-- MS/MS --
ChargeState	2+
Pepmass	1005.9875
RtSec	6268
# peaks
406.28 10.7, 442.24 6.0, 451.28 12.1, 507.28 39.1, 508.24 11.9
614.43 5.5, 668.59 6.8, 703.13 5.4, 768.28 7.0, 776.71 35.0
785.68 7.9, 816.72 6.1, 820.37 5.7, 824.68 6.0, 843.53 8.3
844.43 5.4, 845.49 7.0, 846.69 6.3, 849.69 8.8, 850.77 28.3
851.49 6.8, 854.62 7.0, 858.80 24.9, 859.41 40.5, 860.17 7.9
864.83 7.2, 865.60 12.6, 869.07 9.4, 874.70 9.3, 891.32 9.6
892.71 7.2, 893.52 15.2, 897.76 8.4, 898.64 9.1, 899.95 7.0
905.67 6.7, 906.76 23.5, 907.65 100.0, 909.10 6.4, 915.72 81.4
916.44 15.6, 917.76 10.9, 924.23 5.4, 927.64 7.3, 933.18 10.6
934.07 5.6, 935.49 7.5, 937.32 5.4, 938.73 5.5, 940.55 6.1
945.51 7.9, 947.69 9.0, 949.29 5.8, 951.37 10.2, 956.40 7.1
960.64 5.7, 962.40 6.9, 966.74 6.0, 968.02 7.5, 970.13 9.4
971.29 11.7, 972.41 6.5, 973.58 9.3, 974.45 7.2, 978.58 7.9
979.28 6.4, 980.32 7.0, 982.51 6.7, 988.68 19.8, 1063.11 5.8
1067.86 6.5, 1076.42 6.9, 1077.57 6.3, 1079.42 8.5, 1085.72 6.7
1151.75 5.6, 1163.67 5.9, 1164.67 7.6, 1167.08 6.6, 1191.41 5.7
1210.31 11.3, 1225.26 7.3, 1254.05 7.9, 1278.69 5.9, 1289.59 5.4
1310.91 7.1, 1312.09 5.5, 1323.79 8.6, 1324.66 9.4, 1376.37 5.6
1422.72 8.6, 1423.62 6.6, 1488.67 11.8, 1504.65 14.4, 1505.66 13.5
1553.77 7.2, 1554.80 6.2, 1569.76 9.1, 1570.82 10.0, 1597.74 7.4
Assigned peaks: b1 = 406.28 | y3 = 442.24 | b2 = 507.28 | b2 isotope = 508.24 | a5 = 820.37 | y8 = 935.49 | b7 = 1076.42 | b9 = 1278.69 | b11 = 1422.72 | b11 isotope = 1423.62 | y13 = 1504.65 | y13 isotope = 1505.66 | b12 = 1569.76 | b12 isotope = 1570.82
Best candidate: [+304.2071]-TTPPM[+15.9949]LDSDGSFFLY
Match confidence: toss-up

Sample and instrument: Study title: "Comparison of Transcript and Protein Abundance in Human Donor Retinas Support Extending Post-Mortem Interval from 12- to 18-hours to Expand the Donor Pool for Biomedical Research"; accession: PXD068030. The biological material was derived from Homo sapiens. Sample conditions: material: retina (macular punch inferior to fovea); mixed in multiplex: post-mortem interval 12 h and 18 h, 7 donors; fraction: high pH fraction 26% acetonitrile. Digested with trypsin. Tandem mass spectra were obtained on Orbitrap Eclipse by means of CID fragmentation. Expect fragment mass errors of up to 0.5 m/z.